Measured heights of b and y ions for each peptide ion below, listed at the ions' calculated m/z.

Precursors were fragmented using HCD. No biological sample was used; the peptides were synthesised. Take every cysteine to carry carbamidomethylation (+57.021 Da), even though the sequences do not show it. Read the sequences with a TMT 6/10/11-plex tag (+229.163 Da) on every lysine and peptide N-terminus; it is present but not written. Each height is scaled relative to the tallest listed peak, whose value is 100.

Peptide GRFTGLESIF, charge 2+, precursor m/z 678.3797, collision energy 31
166.086 8 y1
279.170 6 y2
366.202 2 y3
374.719 2 b5^2
431.261 4 b6^2
443.293 2 b2
495.782 44 b7^2
539.298 100 b8^2
595.840 70 b9^2
691.409 1 b4
748.430 2 b5
861.514 4 b6
990.557 11 b7
1077.589 19 b8
1190.673 3 b9

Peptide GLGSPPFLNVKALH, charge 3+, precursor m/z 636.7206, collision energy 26
156.077 80 y1
269.161 17 y2
340.198 12 y3
349.232 7 y4^2
398.766 6 y5^2
400.276 2 b2
455.787 12 y6^2
457.297 3 b3
512.329 11 y7^2
544.329 28 b4
682.916 10 y10^2
697.456 19 y4
784.982 23 b11^2
796.524 6 y5
820.500 45 b12^2
877.042 100 b13^2
885.503 19 b7
910.567 12 y6
998.587 5 b8
1112.630 3 b9

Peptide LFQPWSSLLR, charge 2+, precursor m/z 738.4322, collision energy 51
175.119 75 y1
288.203 7 y2
343.254 100 b1
401.287 5 y3
488.319 7 y4
490.323 67 b2
575.351 6 y5
618.381 72 b3
715.434 2 b4
761.430 2 y6
858.483 8 y7
901.513 2 b5
988.545 1 b6
1133.610 2 y9

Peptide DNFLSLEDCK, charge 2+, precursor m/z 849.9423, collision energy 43
345.197 89 b1
376.276 36 y1
459.240 94 b2
536.306 100 y2
606.308 91 b3
651.333 26 y3
719.393 51 b4
780.376 20 y4
806.425 43 b5
893.460 13 y5
919.509 10 b6
980.492 24 y6
1048.551 8 b7
1093.576 11 y7
1163.578 15 b8
1240.645 4 y8
1323.609 3 b9
1354.687 4 y9

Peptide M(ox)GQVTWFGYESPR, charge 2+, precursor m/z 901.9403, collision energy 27
175.119 19 y1
272.172 27 y2
359.204 100 y3
377.206 42 b1
434.227 7 b2
488.246 9 y4
562.286 18 b3
661.354 26 b4
708.331 29 y6
762.402 23 b5
855.400 37 y7
948.481 15 b6
1041.479 30 y8
1095.549 9 b7
1142.526 29 y9
1152.571 7 b8
1241.595 10 y10
1426.675 26 y12
1444.677 10 b10
1531.709 7 b11